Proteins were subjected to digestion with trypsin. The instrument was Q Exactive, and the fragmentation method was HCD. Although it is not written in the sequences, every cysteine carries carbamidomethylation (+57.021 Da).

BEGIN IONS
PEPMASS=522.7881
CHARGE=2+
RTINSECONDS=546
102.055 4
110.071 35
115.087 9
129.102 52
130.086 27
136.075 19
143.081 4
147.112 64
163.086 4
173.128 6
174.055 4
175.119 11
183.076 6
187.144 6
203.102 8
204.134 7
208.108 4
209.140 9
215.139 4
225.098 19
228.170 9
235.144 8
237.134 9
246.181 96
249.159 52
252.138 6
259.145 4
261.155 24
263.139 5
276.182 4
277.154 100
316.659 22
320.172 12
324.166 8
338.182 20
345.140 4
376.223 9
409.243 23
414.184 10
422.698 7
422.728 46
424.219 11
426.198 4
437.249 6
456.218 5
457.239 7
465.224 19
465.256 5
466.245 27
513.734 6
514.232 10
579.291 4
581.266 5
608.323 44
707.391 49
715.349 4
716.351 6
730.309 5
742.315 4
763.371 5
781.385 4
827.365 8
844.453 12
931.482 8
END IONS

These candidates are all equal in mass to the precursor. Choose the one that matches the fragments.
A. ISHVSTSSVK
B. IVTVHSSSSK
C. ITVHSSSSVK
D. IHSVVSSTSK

Answer: A
The matched b and y ions number 10 for A, 4 for B, 5 for C and 7 for D.

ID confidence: high, 99%
Peaks accounted for: {"H immonium": 110.071, "y1-H2O": 129.102, "y1-NH3": 130.086, "y1": 147.112, "a2": 173.128, "internal-HV-CO": 209.140, "internal-SH": 225.098, "y2-H2O": 228.170, "internal-HV": 237.134, "y2": 246.181, "b3-H2O": 320.172, "internal-SHV": 324.166, "b3": 338.182, "y8 2+": 422.728, "b4": 437.249, "y9-H2O 2+": 457.239, "y9 2+": 466.245, "y6": 608.323, "y7": 707.391, "b8-H2O": 781.385, "y8": 844.453, "y9": 931.482}